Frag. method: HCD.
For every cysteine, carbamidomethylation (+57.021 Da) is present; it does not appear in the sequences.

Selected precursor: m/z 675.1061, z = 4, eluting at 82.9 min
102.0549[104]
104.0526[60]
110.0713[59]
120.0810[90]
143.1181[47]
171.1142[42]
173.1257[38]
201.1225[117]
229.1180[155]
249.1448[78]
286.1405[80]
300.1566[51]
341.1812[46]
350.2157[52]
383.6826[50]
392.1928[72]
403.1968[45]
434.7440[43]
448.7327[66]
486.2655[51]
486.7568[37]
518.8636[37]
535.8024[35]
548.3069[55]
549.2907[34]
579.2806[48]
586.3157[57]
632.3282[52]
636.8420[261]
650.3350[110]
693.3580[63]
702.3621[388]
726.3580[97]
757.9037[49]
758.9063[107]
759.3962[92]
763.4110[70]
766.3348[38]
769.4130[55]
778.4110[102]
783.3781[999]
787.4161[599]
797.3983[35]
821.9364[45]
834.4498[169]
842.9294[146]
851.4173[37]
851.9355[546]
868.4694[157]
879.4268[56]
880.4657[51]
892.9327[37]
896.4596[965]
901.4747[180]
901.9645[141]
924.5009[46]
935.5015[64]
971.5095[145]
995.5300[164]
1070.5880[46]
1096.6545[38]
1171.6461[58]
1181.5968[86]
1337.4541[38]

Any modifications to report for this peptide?
Yes - deamidation on Q23.

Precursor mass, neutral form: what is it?
2696.395 Da; that is (m/z − 1.00728) times 4.

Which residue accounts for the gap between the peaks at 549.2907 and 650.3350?
gap=101.0443; residue=threonine (T); residue mass=101.0477

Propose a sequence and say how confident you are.
VIHDNFGIVEGLMTTVHAITATQ(deam)KT
Match confidence: near certain

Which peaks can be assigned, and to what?
549.2907  y5
650.3350  y6
763.4110  y7
834.4498  y8
971.5095  y9
486.2655  y9^2
1070.5880  y10
535.8024  y10^2
1171.6461  y11
586.3157  y11^2
636.8420  y12^2
702.3621  y13^2
758.9063  y14^2
787.4161  y15^2
851.9355  y16^2
901.4747  y17^2
350.2157  b3
579.2806  b5
726.3580  b6
783.3781  b7
392.1928  b7^2
896.4596  b8
448.7327  b8^2
995.5300  b9
1181.5968  b11
102.0549  y1-18
632.3282  y6-18
693.3580  y13-18^2
778.4110  y15-18^2
842.9294  y16-18^2
383.6826  b7-17^2
879.4268  b8-17
868.4694  a8
143.1181  int(GI-28)
171.1142  int(GI)
201.1225  int(TV)
229.1180  int(VE)
286.1405  int(VEG)
300.1566  int(EGL)
104.0526  immonium M
110.0713  immonium H
120.0810  immonium F

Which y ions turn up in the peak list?
y5, y6, y7, y8, y9, y10, y11, y12, y13, y14, y15, y16 and y17.

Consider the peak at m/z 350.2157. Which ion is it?
That's b3 at m/z 350.2157, in other words the first 3 residues (VIH), charge 1+.

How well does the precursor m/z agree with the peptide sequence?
+4.1 ppm, based on a calculated m/z of 675.1034.

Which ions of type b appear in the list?
b3, b5, b6, b7, b8, b9 and b11.